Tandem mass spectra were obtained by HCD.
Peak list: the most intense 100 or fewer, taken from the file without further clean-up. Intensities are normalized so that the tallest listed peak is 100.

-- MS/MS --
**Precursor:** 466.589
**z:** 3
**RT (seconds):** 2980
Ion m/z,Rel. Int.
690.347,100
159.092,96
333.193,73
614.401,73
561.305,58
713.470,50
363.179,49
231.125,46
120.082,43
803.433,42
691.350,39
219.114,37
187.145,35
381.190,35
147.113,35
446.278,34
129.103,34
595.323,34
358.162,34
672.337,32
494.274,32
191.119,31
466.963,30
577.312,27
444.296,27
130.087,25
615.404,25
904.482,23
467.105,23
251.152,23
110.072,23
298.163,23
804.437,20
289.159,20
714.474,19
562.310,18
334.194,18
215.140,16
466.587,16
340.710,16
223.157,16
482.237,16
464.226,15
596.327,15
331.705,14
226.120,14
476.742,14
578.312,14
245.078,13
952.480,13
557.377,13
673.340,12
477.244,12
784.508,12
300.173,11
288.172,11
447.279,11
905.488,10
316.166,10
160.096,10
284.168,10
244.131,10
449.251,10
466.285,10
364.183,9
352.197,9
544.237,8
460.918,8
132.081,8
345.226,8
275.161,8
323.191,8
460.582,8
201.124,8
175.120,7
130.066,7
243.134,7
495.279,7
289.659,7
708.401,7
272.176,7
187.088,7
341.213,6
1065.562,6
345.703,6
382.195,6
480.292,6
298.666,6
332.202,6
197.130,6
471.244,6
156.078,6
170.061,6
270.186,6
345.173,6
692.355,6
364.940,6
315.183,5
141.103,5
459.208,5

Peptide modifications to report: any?
None to report.

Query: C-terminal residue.
Residue: lysine (K).

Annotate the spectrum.
147.113: y1
333.193: y2
446.278: y3
561.305: y4
690.347: y5
803.433: y6
904.482: y7
244.131: b2
381.190: b3
494.274: b4
595.323: b5
298.163: b5^2
708.401: b6
952.480: b8
476.742: b8^2
1065.562: b9
129.103: y1-H2O
130.087: y1-NH3
315.183: y2-H2O
316.166: y2-NH3
672.337: y5-H2O
226.120: b2-H2O
363.179: b3-H2O
577.312: b5-H2O
289.159: b5-H2O^2
345.703: b6-H2O^2
460.582: p-H2O^3
466.587: p^3
187.145: internal-IT-CO
197.130: internal-IT-H2O
215.140: internal-IT
223.157: internal-HI-CO
243.134: internal-IE
245.078: internal-ED
251.152: internal-HI
272.176: internal-LW-CO
300.173: internal-LW
352.197: internal-HIT
358.162: internal-IED
459.208: internal-TIED
471.244: internal-IEDL
480.292: internal-KHIT
110.072: imm. H
159.092: imm. W
160.096: imm. W 13C
289.659: b5-H2O^2 13C
298.666: b5^2 13C
334.194: y2 13C
364.183: b3-H2O 13C
382.195: b3 13C
447.279: y3 13C
460.918: p-H2O^3 13C
477.244: b8^2 13C
495.279: b4 13C
562.310: y4 13C
578.312: b5-H2O 13C
596.327: b5 13C
673.340: y5-H2O 13C
691.350: y5 13C
692.355: y5 13C2
804.437: y6 13C
905.488: y7 13C

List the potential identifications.
DKHITIEDLWK (secure)